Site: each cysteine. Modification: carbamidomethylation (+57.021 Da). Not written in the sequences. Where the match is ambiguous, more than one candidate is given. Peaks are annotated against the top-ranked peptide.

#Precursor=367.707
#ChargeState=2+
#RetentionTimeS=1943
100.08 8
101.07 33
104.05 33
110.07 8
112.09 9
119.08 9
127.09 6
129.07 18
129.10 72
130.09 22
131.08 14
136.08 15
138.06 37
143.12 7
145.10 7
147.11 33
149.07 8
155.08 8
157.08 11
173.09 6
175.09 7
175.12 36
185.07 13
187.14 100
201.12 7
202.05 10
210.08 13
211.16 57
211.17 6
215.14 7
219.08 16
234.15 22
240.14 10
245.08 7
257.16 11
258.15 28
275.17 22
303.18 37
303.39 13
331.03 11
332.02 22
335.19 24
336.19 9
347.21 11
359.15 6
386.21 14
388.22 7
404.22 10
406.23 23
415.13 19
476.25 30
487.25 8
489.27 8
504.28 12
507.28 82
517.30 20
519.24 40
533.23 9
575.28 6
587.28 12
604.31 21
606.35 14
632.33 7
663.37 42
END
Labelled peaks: y1 +K 147.11; y2 +S 234.15; y3 +T 335.19; y4 +A 406.23; y5 +T 507.28; y6 +V 606.35; y7 +G 663.37; b2 +AG 129.07; y1-H2O 129.10; y1-NH3 130.09; y4-H2O 388.22; y5-H2O 489.27; a2 101.07; internal-GVT-H2O 240.14; internal-GVT 258.15
Proposed peptides:
- AGVTATSK | very strong, 99%
PTMs: none | Calculated mass: 733.3970 Da | Protein: GH07286p (Dmel\CG13850, Q9VD14) | Neutral mass: 733.399 Da | Order not shown by the fragments: none

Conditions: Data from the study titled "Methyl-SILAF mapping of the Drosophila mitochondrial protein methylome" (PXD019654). Sample from Drosophila melanogaster. Digest: trypsin. Precursors were fragmented using HCD.